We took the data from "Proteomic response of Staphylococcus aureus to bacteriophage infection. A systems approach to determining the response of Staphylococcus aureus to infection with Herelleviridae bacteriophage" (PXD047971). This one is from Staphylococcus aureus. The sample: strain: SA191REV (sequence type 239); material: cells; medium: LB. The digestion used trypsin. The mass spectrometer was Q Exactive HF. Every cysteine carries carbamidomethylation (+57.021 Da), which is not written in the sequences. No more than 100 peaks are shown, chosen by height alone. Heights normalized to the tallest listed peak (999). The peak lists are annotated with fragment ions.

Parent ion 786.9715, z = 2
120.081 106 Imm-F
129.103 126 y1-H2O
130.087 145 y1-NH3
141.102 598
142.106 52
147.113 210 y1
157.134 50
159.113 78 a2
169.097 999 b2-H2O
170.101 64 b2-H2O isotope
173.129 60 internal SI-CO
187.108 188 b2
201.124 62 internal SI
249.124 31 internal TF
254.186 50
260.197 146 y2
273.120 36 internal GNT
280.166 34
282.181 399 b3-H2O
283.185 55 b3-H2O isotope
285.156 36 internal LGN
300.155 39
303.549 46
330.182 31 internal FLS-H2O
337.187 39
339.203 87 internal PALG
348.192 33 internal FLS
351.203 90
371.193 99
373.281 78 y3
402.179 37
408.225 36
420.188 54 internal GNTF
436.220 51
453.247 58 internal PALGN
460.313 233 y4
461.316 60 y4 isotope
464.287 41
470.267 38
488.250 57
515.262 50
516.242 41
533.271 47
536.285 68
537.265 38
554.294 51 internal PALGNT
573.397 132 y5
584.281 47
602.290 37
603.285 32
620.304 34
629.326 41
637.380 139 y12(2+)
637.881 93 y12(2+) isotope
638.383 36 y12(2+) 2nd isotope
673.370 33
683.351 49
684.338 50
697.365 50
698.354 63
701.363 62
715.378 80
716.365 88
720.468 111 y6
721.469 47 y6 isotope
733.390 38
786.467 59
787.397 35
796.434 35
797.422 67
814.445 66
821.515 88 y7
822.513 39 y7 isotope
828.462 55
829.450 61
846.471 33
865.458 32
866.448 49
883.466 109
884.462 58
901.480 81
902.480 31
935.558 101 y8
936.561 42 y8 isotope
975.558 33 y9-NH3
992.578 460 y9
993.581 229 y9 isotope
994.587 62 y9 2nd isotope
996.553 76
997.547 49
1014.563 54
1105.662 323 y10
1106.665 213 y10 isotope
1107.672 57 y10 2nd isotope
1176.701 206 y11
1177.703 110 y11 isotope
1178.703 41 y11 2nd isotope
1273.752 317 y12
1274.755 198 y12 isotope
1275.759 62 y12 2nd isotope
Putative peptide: VSIPALGNTFLSLIK [near certain, 99%]
Modified residues: none; Molecular formula: C74H125N17O20; Theoretical neutral mass: 1571.9287 Da; Precursor mass error: -0.1 ppm; Cleavages seen: 13 of 14; Precursor neutral mass: 1571.928 Da